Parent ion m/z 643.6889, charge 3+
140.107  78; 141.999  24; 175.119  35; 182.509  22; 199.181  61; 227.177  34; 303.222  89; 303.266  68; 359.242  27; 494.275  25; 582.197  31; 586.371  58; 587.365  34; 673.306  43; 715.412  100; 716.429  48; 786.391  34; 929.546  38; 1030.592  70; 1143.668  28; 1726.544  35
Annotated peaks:
715.412	y5
1030.592	y8
199.181	a2
586.371	y4
673.306	b6
929.546	y7
175.119	y1
786.391	b7
227.177	b2
1143.668	y9
359.242	y2
Peptide call: ILDDDTIITTLENLK[Propionyl]R, probability 0.90
Modifications: propionylation on K15 | Elemental formula: C84H145N21O30 | Error: -0.9 ppm | Share of listed intensity explained: 54% | Bond coverage: 9 of 15 | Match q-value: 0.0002 | Taxon: Homo sapiens | Order taken from the database: D3-T6, T10-L11, N13-L14

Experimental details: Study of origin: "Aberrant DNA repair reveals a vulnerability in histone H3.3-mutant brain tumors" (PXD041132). Sample: Homo sapiens. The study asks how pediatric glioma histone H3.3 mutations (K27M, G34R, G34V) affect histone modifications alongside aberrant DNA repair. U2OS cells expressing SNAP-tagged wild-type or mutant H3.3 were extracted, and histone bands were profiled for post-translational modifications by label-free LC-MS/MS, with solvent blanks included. Sample conditions: run type: blank. Enzyme used for proteolysis: trypsin. Acquisition details: instrument Q Exactive HF, fragmentation HCD.